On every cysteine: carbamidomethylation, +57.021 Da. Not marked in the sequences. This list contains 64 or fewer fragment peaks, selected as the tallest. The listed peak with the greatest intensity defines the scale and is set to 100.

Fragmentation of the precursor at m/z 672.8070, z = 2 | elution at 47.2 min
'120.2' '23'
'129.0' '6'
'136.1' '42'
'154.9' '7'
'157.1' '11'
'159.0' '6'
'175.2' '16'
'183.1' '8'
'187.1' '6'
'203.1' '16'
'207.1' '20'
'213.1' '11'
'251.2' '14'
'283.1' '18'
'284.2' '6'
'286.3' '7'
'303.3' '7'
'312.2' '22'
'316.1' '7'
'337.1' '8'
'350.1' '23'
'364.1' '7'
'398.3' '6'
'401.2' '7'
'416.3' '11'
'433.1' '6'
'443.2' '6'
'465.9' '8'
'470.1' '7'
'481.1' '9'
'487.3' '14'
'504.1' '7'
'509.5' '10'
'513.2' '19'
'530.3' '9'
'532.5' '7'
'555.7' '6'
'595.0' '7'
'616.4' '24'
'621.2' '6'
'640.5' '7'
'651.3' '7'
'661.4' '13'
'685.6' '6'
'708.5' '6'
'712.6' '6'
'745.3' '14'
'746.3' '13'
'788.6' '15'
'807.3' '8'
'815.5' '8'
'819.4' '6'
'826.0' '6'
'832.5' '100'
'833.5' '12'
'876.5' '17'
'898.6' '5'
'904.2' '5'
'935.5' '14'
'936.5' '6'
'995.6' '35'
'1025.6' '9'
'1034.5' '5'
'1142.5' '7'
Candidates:
#1 SDFYSEEALQR	near certain, 99%
Modified residues: none
Elemental formula: C58H85N15O22
Calculated monoisotopic mass: 1343.5994 Da
Precursor error: +0.1 ppm
Intensity explained: 48%
Bonds covered: 9 of 10
Taxon: Mycolicibacterium smegmatis
Order not fixed by the main ion series: S1-D2
Assigned peaks: imm(F) at 120.2 | imm(Y) at 136.1 | y1-H2O+ at 157.1 | y1+ at 175.2 | b2+ at 203.1 | y2-NH3+ at 286.3 | y2+ at 303.3 | b3+ at 350.1 | y3-H2O+ at 398.3 | y3+ at 416.3 | y4+ at 487.3 | b4+ at 513.2 | y5+ at 616.4 | y6+ at 745.3 | y7+ at 832.5 | y7+ M+1 at 833.5 | y8+ at 995.6

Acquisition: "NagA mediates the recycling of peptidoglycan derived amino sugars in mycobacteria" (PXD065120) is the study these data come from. Sample source (organism): Mycolicibacterium smegmatis. Sample conditions: material: whole cells; medium: Middlebrook 7H9; time: mid-exponential phase (OD600 0.8); genotype: nagA deletion mutant. For digestion, trypsin was used. Data acquired on Orbitrap Fusion. Fragment m/z values are accurate only to about 0.5.